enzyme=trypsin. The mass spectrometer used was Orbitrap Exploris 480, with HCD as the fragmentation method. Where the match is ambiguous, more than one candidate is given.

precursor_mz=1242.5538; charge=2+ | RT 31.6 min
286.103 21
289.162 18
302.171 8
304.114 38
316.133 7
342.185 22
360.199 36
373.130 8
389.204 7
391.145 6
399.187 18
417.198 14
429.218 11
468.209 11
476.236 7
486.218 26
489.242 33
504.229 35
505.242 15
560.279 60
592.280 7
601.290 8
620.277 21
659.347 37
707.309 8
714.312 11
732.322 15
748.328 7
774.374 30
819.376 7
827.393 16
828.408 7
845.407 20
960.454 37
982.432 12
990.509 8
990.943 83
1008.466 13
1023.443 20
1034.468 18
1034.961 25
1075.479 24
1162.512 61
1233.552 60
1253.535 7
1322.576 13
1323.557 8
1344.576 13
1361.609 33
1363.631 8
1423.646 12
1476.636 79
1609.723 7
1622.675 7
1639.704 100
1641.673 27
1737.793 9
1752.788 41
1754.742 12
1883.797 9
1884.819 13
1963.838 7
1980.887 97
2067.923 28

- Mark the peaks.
  - 289.162: y2
- 360.199: y3
- 489.242: y4
- 560.279: y5
- 659.347: y6
- 774.374: y7
- 960.454: y8
- 1075.479: y9
- 1162.512: y10
- 1233.552: y11
- 1361.609: y12
- 1476.636: y13
- 1639.704: y14
- 1752.788: y15
- 1980.887: y17
- 990.943: y17(2+)
- 2067.923: y18
- 1034.468: y18(2+)
- 304.114: b3
- 417.198: b4
- 504.229: b5
- 601.290: b6
- 732.322: b7
- 845.407: b8
- 1008.466: b9
- 1344.576: y12-NH3
- 1622.675: y14-NH3
- 1963.838: y17-NH3
- 982.432: y17-NH3(2+)
- 286.103: b3-H2O
- 399.187: b4-H2O
- 486.218: b5-H2O
- 714.312: b7-H2O
- 827.393: b8-H2O
- 389.204: a4
- 476.236: a5
- 302.171: int TLS
- 316.133: int SPM
- 342.185: int PML
- 429.218: int LSPM
- 620.277: int PMLYD
- 1034.961: y18(2+) isotope

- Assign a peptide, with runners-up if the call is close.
  SDTLSPMLYDQASDWDVAEANR
Confidence in the match: confident, 99%
Lower-ranked matches: none in contention
Apparently also in the isolation window: LATGEYLGAWGLTEPGSGSDASSMK, charge 2, m/z 1243.08; its peaks: y11 1023.443, y13 1253.535, y15 1423.646, y16 1609.723